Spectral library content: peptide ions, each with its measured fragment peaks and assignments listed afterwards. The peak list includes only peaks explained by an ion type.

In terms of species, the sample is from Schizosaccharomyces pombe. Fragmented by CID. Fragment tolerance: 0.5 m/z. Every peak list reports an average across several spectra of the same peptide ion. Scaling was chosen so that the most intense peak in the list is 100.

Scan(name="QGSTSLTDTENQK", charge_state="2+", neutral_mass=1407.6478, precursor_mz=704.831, peaks={275.20: (7, "y2"), 389.20: (10, "y3"), 556.40: (6, "b6-H2O"), 612.20: (9, "y11²⁺"), 619.10: (50, "y5"), 716.10: (7, "y6-H2O"), 734.40: (58, "y6"), 735.40: (6, "y6 isotope"), 772.40: (24, "b8-H2O"), 790.40: (12, "b8"), 817.40: (15, "y7-H2O"), 835.30: (100, "y7"), 874.40: (6, "b9-NH3"), 948.50: (33, "y8"), 1002.50: (13, "b10-H2O"), 1017.40: (8, "y9-H2O"), 1035.50: (23, "y9"), 1036.50: (9, "y9 isotope"), 1136.50: (18, "y10"), 1223.50: (8, "y11")})
Probability: 99%

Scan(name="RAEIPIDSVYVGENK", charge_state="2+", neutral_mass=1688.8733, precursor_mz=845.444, peaks={261.10: (9, "y2"), 357.30: (13, "b3"), 447.30: (19, "y4"), 470.30: (28, "b4"), 546.30: (21, "y5"), 652.60: (9, "a6"), 680.50: (15, "b6"), 709.50: (32, "y6"), 795.50: (100, "b7"), 796.50: (39, "b7 isotope"), 808.40: (10, "y7"), 882.60: (10, "b8"), 895.50: (66, "y8"), 896.60: (22, "y8 isotope"), 953.60: (23, "a9"), 981.50: (46, "b9"), 982.60: (20, "b9 isotope"), 1010.50: (10, "y9"), 1144.40: (51, "b10"), 1145.60: (23, "b10 isotope"), 1215.70: (15, "a11"), 1220.60: (21, "y11"), 1221.40: (13, "y11 isotope"), 1243.60: (57, "b11"), 1244.50: (32, "b11 isotope"), 1300.80: (12, "b12"), 1333.80: (9, "y12"), 1429.60: (32, "b13"), 1430.60: (21, "b13 isotope")})
Probability: 99%

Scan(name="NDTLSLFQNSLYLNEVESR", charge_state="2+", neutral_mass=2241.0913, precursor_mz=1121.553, peaks={391.30: (13, "y3"), 490.30: (9, "y4"), 619.20: (17, "y5"), 733.40: (52, "y6"), 734.40: (9, "y6 isotope"), 846.50: (52, "y7"), 847.40: (12, "y7 isotope"), 1009.50: (100, "y8"), 1010.50: (25, "y8 isotope"), 1209.60: (28, "y10"), 1210.60: (10, "y10 isotope"), 1215.70: (19, "b11-H2O"), 1233.60: (16, "b11"), 1234.70: (9, "b11 isotope"), 1323.60: (35, "y11"), 1324.70: (18, "y11 isotope"), 1378.50: (11, "b12-H2O"), 1379.70: (14, "b12-NH3"), 1396.60: (14, "b12"), 1434.60: (15, "y12-NH3"), 1451.60: (27, "y12"), 1492.80: (9, "b13-NH3"), 1509.80: (19, "b13"), 1598.80: (48, "y13"), 1599.80: (25, "y13 isotope"), 1711.80: (12, "y14"), 1752.70: (9, "b15"), 1799.00: (21, "y15"), 1851.90: (13, "b16"), 1853.00: (9, "b16 isotope")})
Probability: 99%